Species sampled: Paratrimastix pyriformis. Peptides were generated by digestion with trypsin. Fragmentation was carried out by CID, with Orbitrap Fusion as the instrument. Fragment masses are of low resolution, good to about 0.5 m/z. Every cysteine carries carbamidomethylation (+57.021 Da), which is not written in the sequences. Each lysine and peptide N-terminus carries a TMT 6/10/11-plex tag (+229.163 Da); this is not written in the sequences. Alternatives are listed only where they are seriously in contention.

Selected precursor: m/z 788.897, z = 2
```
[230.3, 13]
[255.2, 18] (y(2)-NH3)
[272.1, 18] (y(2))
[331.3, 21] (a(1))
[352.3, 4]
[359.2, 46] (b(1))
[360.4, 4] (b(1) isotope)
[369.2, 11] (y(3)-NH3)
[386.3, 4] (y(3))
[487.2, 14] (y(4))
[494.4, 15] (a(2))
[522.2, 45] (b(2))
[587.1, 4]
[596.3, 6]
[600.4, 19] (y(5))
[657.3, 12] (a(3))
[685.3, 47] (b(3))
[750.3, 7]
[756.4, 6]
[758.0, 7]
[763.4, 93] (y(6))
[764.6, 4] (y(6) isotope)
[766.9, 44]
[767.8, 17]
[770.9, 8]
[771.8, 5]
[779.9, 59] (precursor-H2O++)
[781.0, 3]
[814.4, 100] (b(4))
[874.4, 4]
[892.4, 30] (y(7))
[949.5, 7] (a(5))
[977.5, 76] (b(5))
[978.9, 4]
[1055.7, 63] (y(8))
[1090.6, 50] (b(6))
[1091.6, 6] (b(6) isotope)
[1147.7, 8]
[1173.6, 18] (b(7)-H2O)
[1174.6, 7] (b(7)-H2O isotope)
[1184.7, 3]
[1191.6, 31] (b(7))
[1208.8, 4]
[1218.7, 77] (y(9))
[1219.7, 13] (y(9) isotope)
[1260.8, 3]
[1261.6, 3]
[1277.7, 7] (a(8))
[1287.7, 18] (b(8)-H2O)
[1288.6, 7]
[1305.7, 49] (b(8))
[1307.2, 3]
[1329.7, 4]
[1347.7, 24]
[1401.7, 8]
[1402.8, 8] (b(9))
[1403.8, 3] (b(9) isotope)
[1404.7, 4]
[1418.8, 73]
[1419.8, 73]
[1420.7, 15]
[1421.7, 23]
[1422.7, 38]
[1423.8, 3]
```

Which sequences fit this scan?
EYYEYITNPR
P(correct): 0.99

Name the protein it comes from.
Phosphatidylserine synthase (PAPYR_789, A0ABQ8UYB4), residues 389 to 398.

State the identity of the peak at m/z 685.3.
The ion b(3) gives the peak at m/z 685.3; it corresponds to the first 3 residues (EYY), charge 1+.

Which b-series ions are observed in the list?
b1, b2, b3, b4, b5, b6, b7, b8 and b9.